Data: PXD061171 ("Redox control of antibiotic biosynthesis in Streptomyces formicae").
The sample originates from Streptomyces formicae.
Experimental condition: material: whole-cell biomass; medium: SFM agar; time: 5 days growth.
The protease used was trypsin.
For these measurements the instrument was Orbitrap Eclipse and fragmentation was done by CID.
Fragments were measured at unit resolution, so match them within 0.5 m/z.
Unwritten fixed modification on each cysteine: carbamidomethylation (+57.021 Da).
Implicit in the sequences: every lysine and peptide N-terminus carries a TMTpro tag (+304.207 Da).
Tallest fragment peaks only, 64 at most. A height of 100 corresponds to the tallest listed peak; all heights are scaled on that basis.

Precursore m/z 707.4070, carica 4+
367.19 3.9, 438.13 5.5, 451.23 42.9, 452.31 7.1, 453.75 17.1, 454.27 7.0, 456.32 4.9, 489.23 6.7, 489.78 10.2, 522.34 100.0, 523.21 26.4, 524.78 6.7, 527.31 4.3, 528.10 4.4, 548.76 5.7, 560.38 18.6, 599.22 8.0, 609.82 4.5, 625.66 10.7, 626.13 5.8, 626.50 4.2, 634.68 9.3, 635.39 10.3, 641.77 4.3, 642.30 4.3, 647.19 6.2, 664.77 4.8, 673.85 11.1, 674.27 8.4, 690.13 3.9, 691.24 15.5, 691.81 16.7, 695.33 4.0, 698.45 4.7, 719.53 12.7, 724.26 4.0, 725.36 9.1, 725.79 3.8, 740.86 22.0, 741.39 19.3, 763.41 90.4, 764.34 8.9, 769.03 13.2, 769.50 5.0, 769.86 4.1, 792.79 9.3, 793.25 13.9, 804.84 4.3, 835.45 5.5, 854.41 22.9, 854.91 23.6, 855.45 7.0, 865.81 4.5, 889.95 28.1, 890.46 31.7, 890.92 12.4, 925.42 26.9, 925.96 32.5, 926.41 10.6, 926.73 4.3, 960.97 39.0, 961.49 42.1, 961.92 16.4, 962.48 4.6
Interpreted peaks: 451.23 = y1, 522.34 = y2, 635.39 = y3, 453.75 = y6++, 560.38 = y9++, 673.85 = y11++, 740.86 = b11++, 854.91 = b13++, 890.46 = b14++, 925.96 = b15++, 961.49 = b16++, 452.31 = y1 isotope, 523.21 = y2 isotope
Ranked matches:
#1 SLDYDVVTALVQVAAAPSSIAK [strong]
Modified residues: only the fixed ones | Chemical formula: C115[13C]14H214N26[15N]4O39 | Monoisotopic mass: 2825.6036 Da | Precursor error: -1.6 ppm | Explained intensity: 41% | Cleavages seen: 8 of 21 | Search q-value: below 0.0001 | Observed mass: 2825.599 Da | Stretches of unproven order: S1-V11, Q12-V13, P17-S19